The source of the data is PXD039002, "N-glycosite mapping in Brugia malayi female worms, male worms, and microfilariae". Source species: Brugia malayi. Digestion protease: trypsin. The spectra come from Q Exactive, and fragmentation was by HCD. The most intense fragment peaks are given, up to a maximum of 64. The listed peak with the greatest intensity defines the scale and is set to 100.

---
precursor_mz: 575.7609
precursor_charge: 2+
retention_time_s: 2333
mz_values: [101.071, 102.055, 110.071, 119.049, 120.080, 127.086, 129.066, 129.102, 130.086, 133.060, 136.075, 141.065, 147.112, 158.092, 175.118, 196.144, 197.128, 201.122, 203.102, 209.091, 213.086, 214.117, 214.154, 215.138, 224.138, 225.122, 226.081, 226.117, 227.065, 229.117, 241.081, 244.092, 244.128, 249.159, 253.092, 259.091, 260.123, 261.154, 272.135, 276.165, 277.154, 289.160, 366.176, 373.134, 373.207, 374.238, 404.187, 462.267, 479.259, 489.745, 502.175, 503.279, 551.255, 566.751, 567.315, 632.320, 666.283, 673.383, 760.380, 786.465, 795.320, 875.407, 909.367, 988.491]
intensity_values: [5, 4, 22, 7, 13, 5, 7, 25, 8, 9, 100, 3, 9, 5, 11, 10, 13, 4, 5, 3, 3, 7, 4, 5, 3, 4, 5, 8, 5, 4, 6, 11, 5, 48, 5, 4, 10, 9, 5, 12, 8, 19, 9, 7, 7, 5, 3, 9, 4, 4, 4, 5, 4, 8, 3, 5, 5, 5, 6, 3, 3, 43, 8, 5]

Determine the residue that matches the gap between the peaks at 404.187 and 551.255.
The distance between the peaks is 147.068, which fits the residue mass of phenylalanine (F), 147.068.

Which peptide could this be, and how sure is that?
QLNEDFDNR
Estimated probability: 0.99
Alternative assignments: nothing close

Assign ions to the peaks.
175.118 [y_1], 289.160 [y_2], 404.187 [y_3], 551.255 [y_4], 666.283 [y_5], 795.320 [y_6], 909.367 [y_7], 158.092 [y_1-NH3], 272.135 [y_2-NH3], 224.138 [b_2-H2O], 225.122 [b_2-NH3], 101.071 [a_1], 214.154 [a_2], 566.751 [precursor-H2O++], 102.055 [imm. E], 120.080 [imm. F]
Likely co-fragmented peptide: YIDQEELNK, 2+, precursor 576.28. Ions: 147.112 [y_1], 261.154 [y_2], 277.154 [b_2], 374.238 [y_3], 503.279 [y_4], 632.320 [y_5], 760.380 [y_6], 875.407 [y_7], 988.491 [y_8]